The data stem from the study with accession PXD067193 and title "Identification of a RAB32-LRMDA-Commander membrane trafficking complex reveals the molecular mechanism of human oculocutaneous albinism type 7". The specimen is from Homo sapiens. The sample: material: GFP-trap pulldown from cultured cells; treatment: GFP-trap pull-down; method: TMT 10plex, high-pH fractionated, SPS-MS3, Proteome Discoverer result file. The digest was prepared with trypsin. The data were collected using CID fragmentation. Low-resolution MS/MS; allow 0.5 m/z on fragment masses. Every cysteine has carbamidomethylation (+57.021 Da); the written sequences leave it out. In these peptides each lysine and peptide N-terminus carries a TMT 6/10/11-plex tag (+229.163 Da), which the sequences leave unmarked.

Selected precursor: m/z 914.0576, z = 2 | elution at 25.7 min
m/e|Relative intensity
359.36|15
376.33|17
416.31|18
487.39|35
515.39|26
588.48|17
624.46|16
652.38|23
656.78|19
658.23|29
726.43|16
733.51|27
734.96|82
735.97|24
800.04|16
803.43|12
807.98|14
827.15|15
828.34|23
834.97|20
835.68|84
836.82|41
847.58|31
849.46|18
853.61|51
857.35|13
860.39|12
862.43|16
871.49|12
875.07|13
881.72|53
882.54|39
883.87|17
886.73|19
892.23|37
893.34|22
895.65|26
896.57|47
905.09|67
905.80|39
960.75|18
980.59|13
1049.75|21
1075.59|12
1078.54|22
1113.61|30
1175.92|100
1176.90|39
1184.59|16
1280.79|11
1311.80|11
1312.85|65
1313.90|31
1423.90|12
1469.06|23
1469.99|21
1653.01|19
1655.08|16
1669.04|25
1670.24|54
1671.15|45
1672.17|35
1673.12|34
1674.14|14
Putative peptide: EGVHGGTLNKK (confidence 0.99)
PTMs: only the fixed ones; Calculated monoisotopic mass: 1826.0983 Da; Precursor error: +1.3 ppm; Intensity explained: 39%; Protein: Isoform IIb of Profilin-2 (PFN2, P35080-2); Protein's organism: Homo sapiens; Precursor neutral mass: 1826.101 Da; Stretches of unproven order: G5-T7
Interpreted peaks:
359.36 → b1 or y1-17
376.33 → y1
416.31 → b2
487.39 → a3
515.39 → b3
588.48 → y7^2
624.46 → a4
652.38 → b4
733.51 → y2
734.96 → y10^2
847.58 → y3
849.46 → b7-18
905.09 → precursor-18^2
960.75 → y4
980.59 → b8
1175.92 → y7
1176.90 → y7 M+1
1312.85 → y8
1313.90 → y8 M+1
1423.90 → a10
1469.06 → y10
1469.99 → y10 M+1